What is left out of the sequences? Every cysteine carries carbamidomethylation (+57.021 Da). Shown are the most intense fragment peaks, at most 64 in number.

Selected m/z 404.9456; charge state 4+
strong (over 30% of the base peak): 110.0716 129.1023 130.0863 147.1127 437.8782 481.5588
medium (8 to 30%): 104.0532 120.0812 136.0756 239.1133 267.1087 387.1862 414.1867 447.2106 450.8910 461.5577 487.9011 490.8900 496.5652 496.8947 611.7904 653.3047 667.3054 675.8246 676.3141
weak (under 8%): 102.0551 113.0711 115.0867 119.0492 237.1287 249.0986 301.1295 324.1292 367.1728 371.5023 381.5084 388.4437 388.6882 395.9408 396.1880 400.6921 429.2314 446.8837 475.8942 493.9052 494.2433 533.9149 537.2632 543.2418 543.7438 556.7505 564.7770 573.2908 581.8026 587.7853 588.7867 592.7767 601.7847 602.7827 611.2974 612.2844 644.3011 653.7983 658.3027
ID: HEGMSERERQVMK (0.99)
Formula: C64H109N23O22S2
Calculated mass: 1615.7559 Da
Error: -1.6 ppm
Protein match: RILP-like protein 1 (RILPL1, Q5EBL4)
Protein positions: 152-164
Taxon: Homo sapiens
Measured neutral mass: 1615.753 Da
Order not shown by the fragments: S5-R9
Fragment ions:
110.0716,imm. H
129.1023,y_1-H2O
147.1127,y_1
130.0863,y_1-NH3
490.8900,b_12 3+
414.1867,b_10 3+
447.2106,b_11 3+
104.0532,imm. M
267.1087,b_2
450.8910,y_11 3+
239.1133,a_2
371.5023,b_9 3+
102.0551,imm. E
494.2433,y_12 3+ M+1
249.0986,b_2-H2O
493.9052,y_12 3+
573.2908,y_9-NH3 2+
324.1292,b_3
581.8026,y_9 2+
400.6921,precursor-NH3 4+
556.7505,b_9 2+

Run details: Organism of origin: Homo sapiens. Conditions of this sample: material: brain; extract: sarkosyl-insoluble fraction; clinical group: Parkinson's disease; method: label-free LC-MS/MS, Q Exactive Plus. Enzyme used for proteolysis: trypsin. MS2 fragmentation method: HCD.